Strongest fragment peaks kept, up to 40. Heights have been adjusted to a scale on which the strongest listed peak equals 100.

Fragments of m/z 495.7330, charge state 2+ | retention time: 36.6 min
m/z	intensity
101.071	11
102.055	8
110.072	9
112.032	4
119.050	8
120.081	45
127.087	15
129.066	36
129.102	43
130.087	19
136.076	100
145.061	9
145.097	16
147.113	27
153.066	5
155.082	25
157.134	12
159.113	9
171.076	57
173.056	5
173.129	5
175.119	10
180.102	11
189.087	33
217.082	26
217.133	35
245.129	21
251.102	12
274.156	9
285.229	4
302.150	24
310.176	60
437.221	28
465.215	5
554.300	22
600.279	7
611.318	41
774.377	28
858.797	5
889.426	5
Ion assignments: 147.11 y1 | 310.18 y2 | 554.30 y4 | 611.32 y5 | 774.38 y6 | 217.08 b2 | 129.10 y1-H2O | 130.09 y1-NH3 | 189.09 a2 | 127.09 int GP-CO | 155.08 int GP | 217.13 int PF-CO | 245.13 int PF | 302.15 int GPF | 465.22 int YGPF | 120.08 immonium F | 136.08 immonium Y
Best match: TDYGPFYK
Confidence: confident
Calculated mass: 989.4494 Da
Explained intensity: 67%
Observed mass: 989.451 Da

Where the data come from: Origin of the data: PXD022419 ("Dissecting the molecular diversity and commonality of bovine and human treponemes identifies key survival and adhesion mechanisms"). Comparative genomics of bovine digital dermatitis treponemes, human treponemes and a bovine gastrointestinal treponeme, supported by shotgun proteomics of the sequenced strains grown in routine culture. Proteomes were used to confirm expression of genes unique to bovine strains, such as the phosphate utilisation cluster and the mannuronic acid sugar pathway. Proteins were digested with trypsin. Measurements were performed with Q Exactive as the instrument.